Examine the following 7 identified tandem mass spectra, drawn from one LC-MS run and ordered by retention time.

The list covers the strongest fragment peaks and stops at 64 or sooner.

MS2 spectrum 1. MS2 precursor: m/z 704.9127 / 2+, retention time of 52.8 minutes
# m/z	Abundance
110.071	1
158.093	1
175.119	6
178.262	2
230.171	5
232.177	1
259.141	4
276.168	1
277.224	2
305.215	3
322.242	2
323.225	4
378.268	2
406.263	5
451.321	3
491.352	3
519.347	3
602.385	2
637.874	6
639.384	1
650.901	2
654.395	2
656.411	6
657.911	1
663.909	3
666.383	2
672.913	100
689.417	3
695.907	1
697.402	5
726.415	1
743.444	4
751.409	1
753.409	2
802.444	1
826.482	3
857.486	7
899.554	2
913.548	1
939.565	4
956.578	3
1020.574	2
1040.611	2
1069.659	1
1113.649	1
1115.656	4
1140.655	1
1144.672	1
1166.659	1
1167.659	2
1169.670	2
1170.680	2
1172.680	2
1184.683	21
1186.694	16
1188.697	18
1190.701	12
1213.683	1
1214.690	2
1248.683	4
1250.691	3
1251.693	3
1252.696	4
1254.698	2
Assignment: [TMTpro]-TLM[Oxidation]SPLGITR
Est. probability: 0.90
Annotation: {"y1": 175.119, "y2": 276.168, "y6": 656.411, "y7": 743.444, "b1": 406.263, "b2": 519.347, "b3": 666.383, "b4": 753.409, "b7": 1020.574, "y1-NH3": 158.093, "y2-NH3": 259.141, "y6-NH3": 639.384, "y7-NH3": 726.415, "y8-CH4SO": 826.482, "y9-CH4SO": 939.565, "b3-CH4SO": 602.385, "b4-CH4SO": 689.417, "b6-CH4SO": 899.554, "b7-CH4SO": 956.578, "b8-CH4SO": 1069.659, "b8-H2O": 1115.656, "a1": 378.268, "a2": 491.352, "precursor-CH4SO++": 672.913, "precursor-H2O++": 695.907, "whole tag": 305.215}

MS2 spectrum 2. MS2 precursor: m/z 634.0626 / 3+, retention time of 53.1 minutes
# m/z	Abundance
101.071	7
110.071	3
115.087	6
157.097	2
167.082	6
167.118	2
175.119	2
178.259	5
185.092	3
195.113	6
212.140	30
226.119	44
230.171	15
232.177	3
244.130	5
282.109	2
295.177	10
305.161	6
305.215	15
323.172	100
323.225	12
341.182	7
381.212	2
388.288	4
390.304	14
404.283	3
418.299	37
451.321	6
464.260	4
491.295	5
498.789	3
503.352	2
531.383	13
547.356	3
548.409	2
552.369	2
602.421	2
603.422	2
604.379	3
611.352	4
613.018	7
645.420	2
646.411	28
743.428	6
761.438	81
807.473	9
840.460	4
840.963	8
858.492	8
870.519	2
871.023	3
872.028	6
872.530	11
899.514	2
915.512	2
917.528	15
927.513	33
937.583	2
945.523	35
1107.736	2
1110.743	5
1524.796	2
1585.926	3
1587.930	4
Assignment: [TMTpro]-WIGK[TMTpro]PVC[Carbamidomethyl]K[TMTpro]
Est. probability: 0.90
Annotation: {"y1": 451.321, "y2": 611.352, "y4": 807.473, "b1": 491.295, "b2": 604.379, "b4++": 547.356, "b6++": 645.420, "whole tag": 305.215}

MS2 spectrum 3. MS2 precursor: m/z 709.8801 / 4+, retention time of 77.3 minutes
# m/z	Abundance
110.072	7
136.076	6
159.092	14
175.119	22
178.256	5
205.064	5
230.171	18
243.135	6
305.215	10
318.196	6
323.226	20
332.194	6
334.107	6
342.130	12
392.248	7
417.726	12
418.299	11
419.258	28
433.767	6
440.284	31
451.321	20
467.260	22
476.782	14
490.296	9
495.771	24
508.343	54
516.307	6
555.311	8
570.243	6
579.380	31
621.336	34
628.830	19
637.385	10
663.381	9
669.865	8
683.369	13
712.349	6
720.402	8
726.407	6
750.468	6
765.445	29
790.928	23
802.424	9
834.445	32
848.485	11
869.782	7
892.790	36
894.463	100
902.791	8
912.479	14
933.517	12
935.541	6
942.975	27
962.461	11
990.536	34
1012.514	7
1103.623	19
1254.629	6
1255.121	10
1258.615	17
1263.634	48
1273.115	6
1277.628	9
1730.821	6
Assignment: [TMTpro]-SRDETPLC[Carbamidomethyl]TIAHWQDSLAK[TMTpro]
Est. probability: 0.90
Annotation: {"y1": 451.321, "y5++": 419.258, "b1": 392.248, "b3": 663.381, "b3++": 332.194, "b6": 990.536, "b6++": 495.771, "b7": 1103.623, "b8": 1263.634, "b12-H2O++": 834.445, "imm H": 110.072, "imm W": 159.092, "whole tag": 305.215}
Another precursor seems to contribute: [TMTpro]-NPFGNVGLLM[Oxidation]GEAGK[TMTpro] (3+), giving y2 508.343, y3 579.380, b4 720.402, y5 765.445, b6 933.517

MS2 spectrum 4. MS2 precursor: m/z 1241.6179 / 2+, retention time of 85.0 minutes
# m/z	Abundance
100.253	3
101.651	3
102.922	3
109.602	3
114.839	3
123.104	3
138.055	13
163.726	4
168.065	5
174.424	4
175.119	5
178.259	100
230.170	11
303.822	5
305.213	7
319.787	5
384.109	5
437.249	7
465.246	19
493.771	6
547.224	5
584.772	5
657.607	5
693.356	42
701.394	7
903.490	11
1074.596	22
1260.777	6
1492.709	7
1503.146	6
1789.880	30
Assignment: [TMTpro]-C[Carbamidomethyl]IDPISC[Carbamidomethyl]EEPYLLIGENR
Est. probability: 0.90
Annotation: {"y1": 175.119, "y6": 701.394, "y9": 1074.596, "y12": 1492.709, "y15": 1789.880, "b1": 465.246, "b3": 693.356, "b5": 903.490, "a1": 437.249, "whole tag": 305.213}

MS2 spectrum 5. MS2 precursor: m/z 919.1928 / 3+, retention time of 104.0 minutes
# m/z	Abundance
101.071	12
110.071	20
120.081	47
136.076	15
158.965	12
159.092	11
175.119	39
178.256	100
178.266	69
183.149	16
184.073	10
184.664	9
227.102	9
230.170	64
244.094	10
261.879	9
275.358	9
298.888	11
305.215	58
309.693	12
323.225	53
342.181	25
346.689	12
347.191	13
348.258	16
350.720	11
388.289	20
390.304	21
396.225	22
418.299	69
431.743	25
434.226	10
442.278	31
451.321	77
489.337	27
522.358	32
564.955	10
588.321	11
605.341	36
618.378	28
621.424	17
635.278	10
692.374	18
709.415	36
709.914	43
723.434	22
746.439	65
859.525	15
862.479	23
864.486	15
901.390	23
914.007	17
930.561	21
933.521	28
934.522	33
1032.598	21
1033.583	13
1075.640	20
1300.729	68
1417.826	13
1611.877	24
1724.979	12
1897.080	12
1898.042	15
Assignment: [TMTpro]-LAEQIATLC[Carbamidomethyl]ATLK[TMTpro]EYPAVR
Est. probability: 0.99
Annotation: {"y1": 175.119, "y4": 442.278, "y5": 605.341, "y11": 1611.877, "y12": 1724.979, "y14": 1897.080, "b1": 418.299, "b2": 489.337, "b3": 618.378, "b4": 746.439, "b5": 859.525, "b6": 930.561, "y5-NH3": 588.321, "a1": 390.304, "imm Q": 101.071, "imm Y": 136.076, "whole tag": 305.215}

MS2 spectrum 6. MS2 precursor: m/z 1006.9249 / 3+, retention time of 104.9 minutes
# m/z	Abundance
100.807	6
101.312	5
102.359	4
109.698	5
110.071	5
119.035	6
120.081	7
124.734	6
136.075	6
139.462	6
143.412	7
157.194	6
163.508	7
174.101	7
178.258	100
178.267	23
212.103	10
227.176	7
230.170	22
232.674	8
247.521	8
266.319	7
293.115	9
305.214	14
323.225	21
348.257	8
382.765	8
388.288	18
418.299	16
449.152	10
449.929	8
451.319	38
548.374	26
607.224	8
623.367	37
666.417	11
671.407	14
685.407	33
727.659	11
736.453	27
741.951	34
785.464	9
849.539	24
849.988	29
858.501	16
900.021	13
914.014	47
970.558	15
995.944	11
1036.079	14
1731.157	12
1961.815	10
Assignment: [TMTpro]-K[TMTpro]FVGGSGQISEQIMVLLGDK[TMTpro]
Est. probability: 0.99
Annotation: {"y1": 451.319, "y3": 623.367, "y4": 736.453, "y5": 849.539, "b8++": 685.407, "b9++": 741.951, "b10++": 785.464, "b11++": 849.988, "b12++": 914.014, "b13++": 970.558, "b14++": 1036.079, "imm F": 120.081, "whole tag": 305.214}

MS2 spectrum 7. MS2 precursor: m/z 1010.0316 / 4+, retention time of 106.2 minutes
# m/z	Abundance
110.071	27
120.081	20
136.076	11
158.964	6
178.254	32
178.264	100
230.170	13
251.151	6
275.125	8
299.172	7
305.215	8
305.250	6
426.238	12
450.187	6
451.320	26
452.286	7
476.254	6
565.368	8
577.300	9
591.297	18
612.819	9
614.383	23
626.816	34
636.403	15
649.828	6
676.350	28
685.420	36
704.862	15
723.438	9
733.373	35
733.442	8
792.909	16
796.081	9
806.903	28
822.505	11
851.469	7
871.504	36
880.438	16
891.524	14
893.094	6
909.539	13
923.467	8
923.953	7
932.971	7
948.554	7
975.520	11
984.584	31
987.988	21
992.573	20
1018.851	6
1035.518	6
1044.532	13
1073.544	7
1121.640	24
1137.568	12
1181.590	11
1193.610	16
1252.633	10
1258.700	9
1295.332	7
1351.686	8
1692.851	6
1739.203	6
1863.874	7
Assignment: [TMTpro]-FRQDSNEAVGGFFSQIGQLYMVHHLWAYK[TMTpro]
Est. probability: 0.99
Annotation: {"y1": 451.320, "y2": 614.383, "y3": 685.420, "y4": 871.504, "y5": 984.584, "y6": 1121.640, "y7": 1258.700, "y13++": 975.520, "b1": 452.286, "b4": 851.469, "b4++": 426.238, "b7": 1181.590, "b7++": 591.297, "b8": 1252.633, "b8++": 626.816, "b9": 1351.686, "b9++": 676.350, "b10++": 704.862, "b11++": 733.373, "b12++": 806.903, "b13++": 880.438, "b14++": 923.953, "b15++": 987.988, "b16++": 1044.532, "b19++": 1193.610, "b6-NH3": 1035.518, "internal HL": 251.151, "internal HH": 275.125, "internal QIG": 299.172, "internal FSQI": 476.254, "imm H": 110.071, "imm F": 120.081, "imm Y": 136.076, "whole tag": 305.215}

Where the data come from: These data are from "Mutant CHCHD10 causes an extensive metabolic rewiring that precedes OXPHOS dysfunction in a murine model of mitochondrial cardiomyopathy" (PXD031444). The sample was taken from Mus musculus. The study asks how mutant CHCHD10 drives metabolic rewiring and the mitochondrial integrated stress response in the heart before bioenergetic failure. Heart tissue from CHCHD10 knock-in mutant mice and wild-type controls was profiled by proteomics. Sample details: material: heart. Proteolytic enzyme: trypsin. Run on Orbitrap Fusion Lumos, fragmented with HCD.